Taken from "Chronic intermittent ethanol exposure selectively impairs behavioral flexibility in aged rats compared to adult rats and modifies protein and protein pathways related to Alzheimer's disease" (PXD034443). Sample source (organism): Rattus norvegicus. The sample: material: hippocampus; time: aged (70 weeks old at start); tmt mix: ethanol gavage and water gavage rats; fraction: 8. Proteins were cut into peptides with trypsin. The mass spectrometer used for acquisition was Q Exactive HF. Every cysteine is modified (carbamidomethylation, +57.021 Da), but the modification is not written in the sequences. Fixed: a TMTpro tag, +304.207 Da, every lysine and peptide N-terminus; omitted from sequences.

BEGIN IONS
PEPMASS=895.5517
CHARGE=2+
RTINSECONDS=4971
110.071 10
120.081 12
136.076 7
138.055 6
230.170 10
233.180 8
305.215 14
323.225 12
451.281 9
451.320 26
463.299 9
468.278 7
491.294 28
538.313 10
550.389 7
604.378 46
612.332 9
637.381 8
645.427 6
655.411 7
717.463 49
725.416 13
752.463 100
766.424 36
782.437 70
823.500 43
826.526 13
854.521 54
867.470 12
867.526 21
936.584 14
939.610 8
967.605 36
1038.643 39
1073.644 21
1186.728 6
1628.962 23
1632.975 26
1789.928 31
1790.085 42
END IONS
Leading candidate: WLIHLAPGFK
Posterior probability: 99%
Competing matches: none in contention
Theoretical neutral mass: 1789.0900 Da | Mass error: -0.6 ppm | Intensity explained: 59% | Bond coverage: 8 of 9 | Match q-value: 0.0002 | From protein: UPF0696 protein C11orf68 homolog (Bles03, Q566Q8) | Position in protein: 170-179 | Species: Rattus norvegicus | Precursor neutral mass: 1789.089 Da
Peak identities:
- 110.07: immonium H
- 120.08: immonium F
- 305.22: cleaved tag
- 451.32: y1
- 463.30: a1
- 491.29: b1
- 604.38: b2
- 655.41: y3
- 717.46: b3
- 752.46: y4
- 823.50: y5
- 826.53: a4
- 854.52: b4
- 936.58: y6
- 939.61: a5
- 967.61: b5
- 1038.64: b6
- 1073.64: y7
- 1186.73: y8